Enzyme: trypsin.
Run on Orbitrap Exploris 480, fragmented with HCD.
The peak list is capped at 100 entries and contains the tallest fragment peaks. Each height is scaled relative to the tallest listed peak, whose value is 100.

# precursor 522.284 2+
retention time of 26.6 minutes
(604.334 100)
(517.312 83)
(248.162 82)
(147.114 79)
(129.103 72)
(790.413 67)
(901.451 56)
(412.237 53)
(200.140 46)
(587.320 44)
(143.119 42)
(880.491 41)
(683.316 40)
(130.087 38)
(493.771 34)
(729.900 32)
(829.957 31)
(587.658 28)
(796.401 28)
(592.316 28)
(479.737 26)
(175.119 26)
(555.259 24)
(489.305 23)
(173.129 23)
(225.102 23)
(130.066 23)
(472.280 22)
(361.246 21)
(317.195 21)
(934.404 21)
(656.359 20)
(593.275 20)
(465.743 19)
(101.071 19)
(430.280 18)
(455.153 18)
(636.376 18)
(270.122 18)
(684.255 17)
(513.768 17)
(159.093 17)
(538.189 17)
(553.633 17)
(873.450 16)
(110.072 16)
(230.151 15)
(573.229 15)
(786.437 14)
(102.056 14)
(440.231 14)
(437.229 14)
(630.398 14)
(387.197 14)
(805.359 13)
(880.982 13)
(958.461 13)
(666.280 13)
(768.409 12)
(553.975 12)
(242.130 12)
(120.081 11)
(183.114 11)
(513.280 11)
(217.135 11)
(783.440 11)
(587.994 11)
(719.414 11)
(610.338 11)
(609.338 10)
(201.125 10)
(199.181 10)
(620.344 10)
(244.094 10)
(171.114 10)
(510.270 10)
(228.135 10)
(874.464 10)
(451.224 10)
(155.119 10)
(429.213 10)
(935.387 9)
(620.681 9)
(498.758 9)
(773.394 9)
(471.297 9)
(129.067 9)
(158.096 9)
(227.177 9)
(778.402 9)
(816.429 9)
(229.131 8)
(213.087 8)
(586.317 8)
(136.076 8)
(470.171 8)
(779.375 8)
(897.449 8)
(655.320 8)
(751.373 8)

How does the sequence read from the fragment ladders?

The 2+ precursor at m/z 522.284 corresponds to a neutral mass of 1042.553 Da.

Beginning at water plus a proton (19.018), read the y ions from the C-terminus:
y1 147.114: +128.096 = K
y2 248.162: +101.048 = T
y3 361.246: +113.084 = L/I
y4 489.305: +128.059 = Q
y5 604.334: +115.029 = D
y6 790.413: +186.079 = W
y7 873.450: +83.037 = T(-18.01)
MH+ exceeds the last y ion by 170.11, corresponding to a gap that fits A + V, or G + L/I (order open)

Stepping through the b ions from the N-terminus, beginning from a proton (1.007):
b2 171.114: +170.107 = a gap that fits A + V, or G + L/I (order open)
b? 440.231: +269.117 = unidentified residues
b? 555.259: +115.028 = D
b? 683.316: +128.057 = Q
b? 796.401: +113.085 = L/I
b? 897.449: +101.048 = T
Beyond the last b ion, up to the whole peptide (MH+, less water): 128.10 = K

What the steps support is <170.107>T[Dehydrated]WDQLTK; they leave the rest open. I and L are not distinguished.

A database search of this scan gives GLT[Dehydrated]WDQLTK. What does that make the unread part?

170.107 Da is GL, whose residues add up to 170.106.
Whole peptide: calculated 1042.545 Da, measured 1042.553.

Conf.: strong, 90%
Fragment annotation:
  147.114 y1 +K
  248.162 y2 +T
  361.246 y3 +L
  489.305 y4 +Q
  604.334 y5 +D
  790.413 y6 +W
  873.450 y7 +T[Dehydrated]
  437.229 y7^2
  493.771 y8^2 +L
  171.114 b2 +GL
  440.231 b4 +T[Dehydrated]W
  555.259 b5 +D
  683.316 b6 +Q
  796.401 b7 +L
  897.449 b8 +T
  129.103 y1-18
  130.087 y1-17
  230.151 y2-18
  471.297 y4-18
  472.280 y4-17
  586.317 y5-18
  387.197 y6-17^2
  779.375 b7-17
  143.119 a2
  412.237 a4
  655.320 a6
  768.409 a7
  513.280 prec-18^2
  513.768 prec-17^2
  101.071 imm Q
  159.093 imm W